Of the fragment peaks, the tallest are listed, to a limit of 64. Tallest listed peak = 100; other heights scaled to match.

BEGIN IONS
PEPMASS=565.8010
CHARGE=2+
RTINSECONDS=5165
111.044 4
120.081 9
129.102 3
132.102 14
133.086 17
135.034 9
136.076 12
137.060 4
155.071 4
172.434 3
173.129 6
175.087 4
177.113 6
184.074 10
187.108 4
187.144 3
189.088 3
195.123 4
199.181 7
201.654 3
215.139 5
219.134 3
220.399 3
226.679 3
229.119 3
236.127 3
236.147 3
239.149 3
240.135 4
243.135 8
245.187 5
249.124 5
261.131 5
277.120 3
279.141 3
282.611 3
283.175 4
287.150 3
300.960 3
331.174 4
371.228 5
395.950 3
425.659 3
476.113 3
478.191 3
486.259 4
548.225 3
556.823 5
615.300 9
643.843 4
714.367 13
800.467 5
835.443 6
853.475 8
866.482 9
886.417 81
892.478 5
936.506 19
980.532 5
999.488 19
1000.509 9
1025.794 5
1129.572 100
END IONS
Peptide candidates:
  KEIDEVGDLL [near certain]
Formula: C49H83N11O19; Error: +0.7 ppm; Share of listed intensity explained: 25%; Protein: Serine palmitoyltransferase 2 (SPTLC2, O15270); Residues: 526-535; Organism: Homo sapiens; Observed mass: 1129.587 Da
Ion assignments:
886.417	b8
132.102	y1
714.367	b6
615.300	b5
371.228	b3
245.187	y2
240.135	b2-H2O
486.259	b4

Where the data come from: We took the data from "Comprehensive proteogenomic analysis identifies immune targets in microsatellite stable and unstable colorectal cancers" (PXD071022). The specimen is from Homo sapiens. Sample conditions: material: primary tumor tissue (colon); clinical group: colorectal adenocarcinoma; extract: HLA class I peptides (W6/32 immunoprecipitation). Note that the peptides were measured with no protease digestion. The measurements were made on Orbitrap Ascend.